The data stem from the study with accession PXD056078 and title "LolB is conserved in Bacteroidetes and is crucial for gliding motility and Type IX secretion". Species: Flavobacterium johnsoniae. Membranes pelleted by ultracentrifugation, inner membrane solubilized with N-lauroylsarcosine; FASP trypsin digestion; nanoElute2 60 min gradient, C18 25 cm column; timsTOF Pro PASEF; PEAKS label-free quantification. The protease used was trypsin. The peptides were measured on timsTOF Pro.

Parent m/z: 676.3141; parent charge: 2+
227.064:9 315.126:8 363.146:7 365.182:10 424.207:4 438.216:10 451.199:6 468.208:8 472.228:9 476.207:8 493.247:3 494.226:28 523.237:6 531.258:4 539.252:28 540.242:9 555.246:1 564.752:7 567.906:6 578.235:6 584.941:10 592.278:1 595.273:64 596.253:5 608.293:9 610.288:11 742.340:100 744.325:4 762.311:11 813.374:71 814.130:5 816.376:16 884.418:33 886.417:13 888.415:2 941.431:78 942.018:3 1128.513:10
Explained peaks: 468.21 = b5+ | 494.23 = y4+ | 539.25 = b6+ | 555.25 = y11-H2O++ | 578.24 = y5-NH3+ | 592.28 = b7-H2O+ | 595.27 = y5+ | 610.29 = b7+ | 742.34 = y6+ | 813.37 = y7+ | 884.42 = y8+ | 941.43 = y9+
Leading candidate: [-17.0265]-QIGEGAAFTGMMR
Reliability: 99%
Modified residues: cyclisation to pyroglutamate on the N-terminus; Molecular formula: C57H90N16O18S2; Precursor mass error: +5.6 ppm; Intensity explained: 69%; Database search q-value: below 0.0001; Observed mass: 1350.614 Da